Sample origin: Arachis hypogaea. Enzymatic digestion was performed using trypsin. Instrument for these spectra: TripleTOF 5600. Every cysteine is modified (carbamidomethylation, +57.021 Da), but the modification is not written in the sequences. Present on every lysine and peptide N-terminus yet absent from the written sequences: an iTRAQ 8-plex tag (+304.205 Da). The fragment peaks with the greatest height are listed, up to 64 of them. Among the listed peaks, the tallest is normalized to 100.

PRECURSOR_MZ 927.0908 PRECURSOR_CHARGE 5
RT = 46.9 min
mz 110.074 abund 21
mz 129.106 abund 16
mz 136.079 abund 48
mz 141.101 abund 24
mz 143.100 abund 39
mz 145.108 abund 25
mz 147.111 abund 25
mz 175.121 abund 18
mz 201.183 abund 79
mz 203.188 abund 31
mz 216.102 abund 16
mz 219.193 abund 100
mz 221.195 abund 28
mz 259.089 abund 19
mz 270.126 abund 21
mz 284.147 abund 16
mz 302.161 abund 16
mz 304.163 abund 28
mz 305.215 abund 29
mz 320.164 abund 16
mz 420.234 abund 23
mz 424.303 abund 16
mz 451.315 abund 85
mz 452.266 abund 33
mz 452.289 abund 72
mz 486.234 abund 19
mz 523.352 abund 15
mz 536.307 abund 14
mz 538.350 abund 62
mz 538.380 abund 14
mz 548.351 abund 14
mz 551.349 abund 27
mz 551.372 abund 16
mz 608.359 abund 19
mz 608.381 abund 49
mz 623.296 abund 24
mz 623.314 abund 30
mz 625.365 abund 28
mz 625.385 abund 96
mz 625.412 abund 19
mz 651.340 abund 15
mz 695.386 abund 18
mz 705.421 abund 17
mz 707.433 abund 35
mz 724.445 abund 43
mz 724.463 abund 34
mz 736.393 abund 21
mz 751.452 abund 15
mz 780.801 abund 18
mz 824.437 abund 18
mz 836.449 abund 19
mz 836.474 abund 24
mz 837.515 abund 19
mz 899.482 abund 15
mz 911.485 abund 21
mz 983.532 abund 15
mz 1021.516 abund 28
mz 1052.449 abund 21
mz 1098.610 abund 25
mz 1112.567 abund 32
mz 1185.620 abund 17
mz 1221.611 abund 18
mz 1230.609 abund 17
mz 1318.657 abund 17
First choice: FVGVEFDSYSNSEFKDPPYQHIGIDVNTLVSSK (fairly confident, 90%)
Formula: C190[13C]21H320N49[15N]3O64 | Monoisotopic mass: 4630.4000 Da | Bonds covered: 12 of 32 | Observed mass: 4630.418 Da
Ion assignments: 110.074 (imm H) | 136.079 (imm Y) | 305.215 (intact tag) | 451.315 (y1) | 452.289 (b1) | 486.234 (internal-PPYQ) | 523.352 (a2) | 538.350 (y2) | 551.349 (b2) | 608.359 (y3-NH3) | 608.381 (b3) | 623.296 (internal-PPYQH) | 625.385 (y3) | 707.433 (b4) | 724.445 (y4) | 836.474 (b5) | 983.532 (b6) | 1185.620 (b8) | 1221.611 (b16-H2O 2+) | 1230.609 (b16 2+) | 1318.657 (b18-H2O 2+)